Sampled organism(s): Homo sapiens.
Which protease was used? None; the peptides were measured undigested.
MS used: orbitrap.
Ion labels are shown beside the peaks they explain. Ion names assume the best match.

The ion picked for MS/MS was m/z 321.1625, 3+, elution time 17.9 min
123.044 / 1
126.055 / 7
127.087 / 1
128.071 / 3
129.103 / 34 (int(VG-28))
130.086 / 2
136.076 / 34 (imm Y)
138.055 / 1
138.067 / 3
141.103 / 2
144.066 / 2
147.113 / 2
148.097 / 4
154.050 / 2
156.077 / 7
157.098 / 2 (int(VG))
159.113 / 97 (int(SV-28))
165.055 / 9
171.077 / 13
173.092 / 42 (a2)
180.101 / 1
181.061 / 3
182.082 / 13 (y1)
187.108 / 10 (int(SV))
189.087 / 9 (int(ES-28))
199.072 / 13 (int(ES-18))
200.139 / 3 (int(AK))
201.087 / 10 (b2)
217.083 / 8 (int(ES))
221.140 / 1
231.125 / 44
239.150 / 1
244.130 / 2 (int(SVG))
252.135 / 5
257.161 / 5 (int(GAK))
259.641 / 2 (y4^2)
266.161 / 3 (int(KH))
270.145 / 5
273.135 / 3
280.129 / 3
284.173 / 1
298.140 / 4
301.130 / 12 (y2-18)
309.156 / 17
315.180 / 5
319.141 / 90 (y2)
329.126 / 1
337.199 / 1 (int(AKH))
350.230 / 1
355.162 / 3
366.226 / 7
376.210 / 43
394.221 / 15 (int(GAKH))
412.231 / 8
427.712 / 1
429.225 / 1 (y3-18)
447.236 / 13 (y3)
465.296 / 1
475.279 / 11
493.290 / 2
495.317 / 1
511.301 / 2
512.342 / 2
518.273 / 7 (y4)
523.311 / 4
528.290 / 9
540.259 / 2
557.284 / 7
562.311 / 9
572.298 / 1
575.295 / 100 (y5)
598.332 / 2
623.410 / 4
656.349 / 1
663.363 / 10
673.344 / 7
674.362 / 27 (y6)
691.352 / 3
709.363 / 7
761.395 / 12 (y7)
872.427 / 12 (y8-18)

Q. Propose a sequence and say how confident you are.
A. AESVGAKHY (confidence 99%)

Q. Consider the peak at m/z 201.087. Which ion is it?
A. m/z: 201.087 | Ion: b2 | Description: the first 2 residues (AE), charge 1+